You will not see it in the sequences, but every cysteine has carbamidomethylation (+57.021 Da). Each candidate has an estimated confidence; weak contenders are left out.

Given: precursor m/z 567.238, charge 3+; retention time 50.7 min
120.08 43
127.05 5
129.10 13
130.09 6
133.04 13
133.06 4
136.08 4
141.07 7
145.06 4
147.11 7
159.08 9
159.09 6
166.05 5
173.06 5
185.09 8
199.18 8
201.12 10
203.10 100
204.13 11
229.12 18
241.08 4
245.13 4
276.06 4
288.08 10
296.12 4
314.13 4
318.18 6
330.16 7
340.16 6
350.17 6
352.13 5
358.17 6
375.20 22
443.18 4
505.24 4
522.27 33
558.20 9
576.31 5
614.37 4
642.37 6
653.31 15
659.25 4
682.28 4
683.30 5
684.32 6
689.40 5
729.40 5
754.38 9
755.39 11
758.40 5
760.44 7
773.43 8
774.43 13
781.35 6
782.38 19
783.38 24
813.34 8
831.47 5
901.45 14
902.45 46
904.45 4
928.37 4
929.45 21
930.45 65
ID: VETPSEEDCMFGNGK
ID confidence: firm, 99%
Molecular formula: C69H106N18O28S2; Calculated mass: 1698.6865 Da; Share of listed intensity explained: 33%; Backbone bonds with an ion: 10 of 14; Source protein: Plasminogen (PLG, P00747); Position in protein: 473-487; Taxon: Homo sapiens; Observed mass: 1698.692 Da; Peptide ends: one end was not made by the enzyme; Order taken from the database: V1-E2, P4-E7
Explained peaks: 147.11 y1, 204.13 y2, 318.18 y3, 375.20 y4, 522.27 y5, 653.31 y6, 813.34 y7, 928.37 y8, 229.12 b2, 330.16 b3, 129.10 y1-H2O, 130.09 y1-NH3, 358.17 y4-NH3, 505.24 y5-NH3, 201.12 a2, 296.12 int. PSE-H2O, 314.13 int. PSE, 443.18 int. PSEE, 558.20 int. PSEED, 120.08 Imm-F, 133.04 Imm-C(cam)

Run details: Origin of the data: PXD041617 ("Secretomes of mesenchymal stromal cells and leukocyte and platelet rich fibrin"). organism=Homo sapiens. Recorded for this sample: material: L-PRF conditioned medium; extract: conditioned medium, 3 kDa ultrafiltration. Proteins were digested with trypsin. Peptides were fragmented with HCD and the spectra were recorded on LTQ Orbitrap Elite.